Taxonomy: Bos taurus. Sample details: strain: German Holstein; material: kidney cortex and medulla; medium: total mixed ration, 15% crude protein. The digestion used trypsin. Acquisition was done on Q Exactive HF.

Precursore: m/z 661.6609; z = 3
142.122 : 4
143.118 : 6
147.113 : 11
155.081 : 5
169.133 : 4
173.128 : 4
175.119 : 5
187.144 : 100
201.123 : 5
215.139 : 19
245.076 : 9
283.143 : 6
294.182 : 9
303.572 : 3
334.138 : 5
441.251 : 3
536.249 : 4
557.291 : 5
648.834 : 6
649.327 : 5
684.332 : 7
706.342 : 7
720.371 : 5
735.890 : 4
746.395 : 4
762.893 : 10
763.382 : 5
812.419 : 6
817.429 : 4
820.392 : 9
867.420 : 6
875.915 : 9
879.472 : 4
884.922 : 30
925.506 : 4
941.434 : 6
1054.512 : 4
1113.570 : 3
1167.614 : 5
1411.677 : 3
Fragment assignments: 147.11 [y1], 294.18 [y2], 441.25 [y3], 684.33 [y5], 812.42 [y6], 925.51 [y7], 1167.61 [y9], 648.83 [y10++], 1411.68 [y11], 706.34 [y11++], 762.89 [y12++], 820.39 [y13++], 884.92 [y14++], 215.14 [b2], 875.92 [y14-H2O++], 187.14 [a2], 245.08 [internal-ED]
Suggested sequence: TIEDLDENQLKNEFFK (prob. 0.99)
Calculated monoisotopic mass: 1981.9633 Da
Precursor mass error: -1.2 ppm
Matched intensity: 70%
Protein match: Damage-control phosphatase ARMT1 (ARMT1, A3KMX8)
Taxon: Bos taurus